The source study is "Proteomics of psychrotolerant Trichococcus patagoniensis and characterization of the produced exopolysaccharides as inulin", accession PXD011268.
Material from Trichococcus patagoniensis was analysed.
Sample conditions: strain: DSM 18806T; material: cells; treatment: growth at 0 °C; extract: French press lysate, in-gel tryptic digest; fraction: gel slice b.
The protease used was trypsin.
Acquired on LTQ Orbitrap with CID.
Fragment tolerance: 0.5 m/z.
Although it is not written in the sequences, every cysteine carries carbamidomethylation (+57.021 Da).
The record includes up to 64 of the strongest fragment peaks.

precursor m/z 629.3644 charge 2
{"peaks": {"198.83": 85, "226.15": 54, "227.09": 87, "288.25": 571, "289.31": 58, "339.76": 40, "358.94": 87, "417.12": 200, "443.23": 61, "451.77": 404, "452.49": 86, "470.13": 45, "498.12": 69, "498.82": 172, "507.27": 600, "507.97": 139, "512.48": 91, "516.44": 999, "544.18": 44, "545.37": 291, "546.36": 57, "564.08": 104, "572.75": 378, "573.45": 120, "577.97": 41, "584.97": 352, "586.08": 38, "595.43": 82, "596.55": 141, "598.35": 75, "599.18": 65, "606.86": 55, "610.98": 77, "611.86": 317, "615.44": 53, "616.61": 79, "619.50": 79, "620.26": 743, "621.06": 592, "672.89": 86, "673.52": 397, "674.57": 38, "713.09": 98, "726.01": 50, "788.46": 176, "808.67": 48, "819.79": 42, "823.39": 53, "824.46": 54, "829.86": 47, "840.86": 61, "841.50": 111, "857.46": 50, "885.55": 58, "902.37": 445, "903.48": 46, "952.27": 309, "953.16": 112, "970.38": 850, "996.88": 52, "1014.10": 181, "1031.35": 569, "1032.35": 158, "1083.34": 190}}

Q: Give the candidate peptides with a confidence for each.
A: {"LIENDKKELR": "almost certain"}

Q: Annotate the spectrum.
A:
* 516.44 = y8++
* 970.38 = b8
* 620.26 = precursor-H2O++
* 288.25 = y2
* 1031.35 = y8
* 902.37 = y7
* 451.77 = y7++
* 673.52 = y5
* 572.75 = y9++
* 584.97 = b5
* 545.37 = y4
* 417.12 = y3
* 1083.34 = b9
* 788.46 = y6
* 1032.35 = y8 iso1
* 841.50 = b7
* 713.09 = b6
* 227.09 = b2
* 546.36 = y4 iso1
* 824.46 = b7-NH3
* 823.39 = b7-H2O
* 903.48 = y7 iso1
* 470.13 = b4
* 586.08 = b5 iso1
* 674.57 = y5 iso1

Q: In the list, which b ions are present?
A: b2, b4, b5, b6, b7, b8 and b9.

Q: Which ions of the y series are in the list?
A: y2, y3, y4, y5, y6, y7, y8 and y9.